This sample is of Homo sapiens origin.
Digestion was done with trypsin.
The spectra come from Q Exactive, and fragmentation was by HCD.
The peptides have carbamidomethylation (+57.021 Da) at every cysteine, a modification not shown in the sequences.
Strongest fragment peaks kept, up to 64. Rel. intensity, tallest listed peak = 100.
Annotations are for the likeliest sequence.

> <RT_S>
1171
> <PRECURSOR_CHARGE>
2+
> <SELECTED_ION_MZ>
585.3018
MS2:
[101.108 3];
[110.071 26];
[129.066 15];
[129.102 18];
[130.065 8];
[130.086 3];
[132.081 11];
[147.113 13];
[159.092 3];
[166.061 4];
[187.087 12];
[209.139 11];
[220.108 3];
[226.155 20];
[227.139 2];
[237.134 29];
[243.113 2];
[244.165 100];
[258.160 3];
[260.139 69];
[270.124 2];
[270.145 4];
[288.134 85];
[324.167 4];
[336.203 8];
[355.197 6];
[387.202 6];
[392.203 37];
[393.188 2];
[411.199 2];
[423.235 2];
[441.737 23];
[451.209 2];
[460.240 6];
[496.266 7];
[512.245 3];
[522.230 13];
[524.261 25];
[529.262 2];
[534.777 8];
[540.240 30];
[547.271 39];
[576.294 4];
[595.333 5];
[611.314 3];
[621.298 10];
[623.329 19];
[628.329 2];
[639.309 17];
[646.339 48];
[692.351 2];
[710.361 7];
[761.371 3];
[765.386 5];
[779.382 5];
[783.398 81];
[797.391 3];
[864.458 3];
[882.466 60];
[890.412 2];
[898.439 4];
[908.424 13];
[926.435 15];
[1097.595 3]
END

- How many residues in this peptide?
  It has 10 residues.

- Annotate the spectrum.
  147.113 y1+, 244.165 y2+, 460.240 y4+, 547.271 y5+, 646.339 y6+, 783.398 y7+, 392.203 y7++, 882.466 y8+, 441.737 y8++, 534.777 y9++, 288.134 b2+, 387.202 b3+, 524.261 b4+, 623.329 b5+, 710.361 b6+, 797.391 b7+, 926.435 b8+, 512.245 b9++, 129.102 y1-H2O+, 130.086 y1-NH3+, 226.155 y2-H2O+, 227.139 y2-NH3+, 355.197 y3-H2O+, 529.262 y5-H2O+, 628.329 y6-H2O+, 765.386 y7-H2O+, 864.458 y8-H2O+, 270.124 b2-H2O+, 692.351 b6-H2O+, 779.382 b7-H2O+, 908.424 b8-H2O+, 260.139 a2+, 496.266 a4+, 595.333 a5+, 898.439 a8+, 576.294 parent-H2O++, 209.139 VH-CO internal, 237.134 VH internal, 324.167 HVS internal, 336.203 VHV internal, 411.199 HVSS internal, 423.235 VHVS internal, 101.108 imm(K), 110.071 imm(H), 159.092 imm(W)

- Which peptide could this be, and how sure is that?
  #1 TWVHVSSEPK (near certain)

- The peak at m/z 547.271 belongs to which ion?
  m/z 547.271, ion y5+, the last 5 residues (SSEPK), charge 1+.